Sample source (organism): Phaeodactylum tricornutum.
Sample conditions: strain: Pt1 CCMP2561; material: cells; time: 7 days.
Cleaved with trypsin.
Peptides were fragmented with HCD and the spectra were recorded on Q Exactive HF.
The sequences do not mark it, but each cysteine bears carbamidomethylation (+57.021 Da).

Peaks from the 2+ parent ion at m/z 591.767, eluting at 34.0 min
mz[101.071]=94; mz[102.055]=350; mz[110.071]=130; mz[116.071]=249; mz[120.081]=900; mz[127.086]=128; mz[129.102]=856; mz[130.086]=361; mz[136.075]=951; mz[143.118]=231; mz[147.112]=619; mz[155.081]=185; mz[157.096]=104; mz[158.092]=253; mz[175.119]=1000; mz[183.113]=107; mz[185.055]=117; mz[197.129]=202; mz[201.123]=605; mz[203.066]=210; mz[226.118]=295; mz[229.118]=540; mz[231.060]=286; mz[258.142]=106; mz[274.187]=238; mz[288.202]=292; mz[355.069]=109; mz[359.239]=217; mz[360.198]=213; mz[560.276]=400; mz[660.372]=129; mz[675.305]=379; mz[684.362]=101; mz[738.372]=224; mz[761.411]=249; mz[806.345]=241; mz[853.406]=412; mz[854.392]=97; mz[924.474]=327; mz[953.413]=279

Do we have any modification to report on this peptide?
No modification to report.

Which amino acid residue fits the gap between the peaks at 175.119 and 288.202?
The match is leucine or isoleucine (L/I): gap 113.083, residue mass 113.084.

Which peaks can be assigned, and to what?
175.119 y1+ | 136.075 Y immonium | 853.406 y7+ | 288.202 y2+ | 231.060 b2+ | 158.092 y1-NH3+ | 738.372 y6+ | 359.239 y3+ | 203.066 a2+

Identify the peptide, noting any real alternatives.
DDVDYTDAIR [probable]

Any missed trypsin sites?
Zero missed sites.